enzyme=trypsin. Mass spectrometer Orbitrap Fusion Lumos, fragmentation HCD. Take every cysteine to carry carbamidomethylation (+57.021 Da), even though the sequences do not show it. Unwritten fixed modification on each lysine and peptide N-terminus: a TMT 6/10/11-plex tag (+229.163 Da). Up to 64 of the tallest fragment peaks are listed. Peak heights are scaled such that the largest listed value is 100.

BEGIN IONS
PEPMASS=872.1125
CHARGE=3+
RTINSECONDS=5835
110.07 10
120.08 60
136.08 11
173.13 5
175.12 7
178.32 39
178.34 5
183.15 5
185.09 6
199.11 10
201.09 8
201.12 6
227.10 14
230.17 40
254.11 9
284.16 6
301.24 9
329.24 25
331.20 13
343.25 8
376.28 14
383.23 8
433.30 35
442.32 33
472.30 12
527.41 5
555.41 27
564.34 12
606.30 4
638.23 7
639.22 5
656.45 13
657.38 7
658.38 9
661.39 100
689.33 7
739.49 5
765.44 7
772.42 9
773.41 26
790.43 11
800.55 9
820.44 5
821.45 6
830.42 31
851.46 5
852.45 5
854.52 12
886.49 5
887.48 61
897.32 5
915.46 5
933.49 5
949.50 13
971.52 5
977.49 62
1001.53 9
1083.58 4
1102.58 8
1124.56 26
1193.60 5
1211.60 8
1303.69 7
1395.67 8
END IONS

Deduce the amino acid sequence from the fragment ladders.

In neutral form, the 3+ precursor at m/z 872.1125 has a mass of 2613.316 Da.

y-ion series, C-terminus onward, starting at 19.018 (water plus a proton):
y1 376.28: +357.26 = K(+229.16)
y2 433.30: +57.02 = G
y3 564.34: +131.04 = M
y4 661.39: +97.05 = P
y5 790.43: +129.04 = E
y6 887.48: +97.05 = P
y7 1001.53: +114.05 = N
y8 1102.58: +101.05 = T
Last y ion to MH+: 1511.74 = an unassigned stretch

Reading the b ions from the N-terminus, with a proton (1.007) as the start:
b1 343.25: +342.24 = L/I with the terminal +229.16
b2 472.30: +129.05 = E
b4 773.41: +301.11 = perhaps D + W (order unknown)
b5 830.42: +57.01 = G
b6 977.49: +147.07 = F
b7 1124.56: +147.07 = F
b8 1211.60: +87.04 = S

Joining the ladders at b 1211.60 and y 1102.58: 301.15 = an unassigned stretch

Result: LE<gap 301.11>GFFS<gap 301.15>TNPEPMGK, incomplete where a mass is shown. Each L may be isoleucine.

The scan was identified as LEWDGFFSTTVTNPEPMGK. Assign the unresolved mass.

WD accounts for the 301.11 gap (calc. 301.106).
TTV accounts for the 301.15 gap (calc. 301.164).
Total: 2613.319 Da calculated, 2613.316 Da from the precursor.

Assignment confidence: almost certain
Peak labels: 661.39 y4, 977.49 b6, 887.48 y6, 120.08 Imm-F, 230.17 cleaved tag, 433.30 y2, 830.42 b5, 1124.56 b7, 773.41 b4, 376.28 y1, 227.10 internal PE, 331.20 y4(2+), 949.50 a6, 564.34 y3, 472.30 b2, 790.43 y5, 199.11 internal PE-28, 772.42 y5-18, 1001.53 y7, 1102.58 y8, 1211.60 b8, 1395.67 b10-18, 343.25 b1, 201.12 internal TV, 173.13 internal TV-28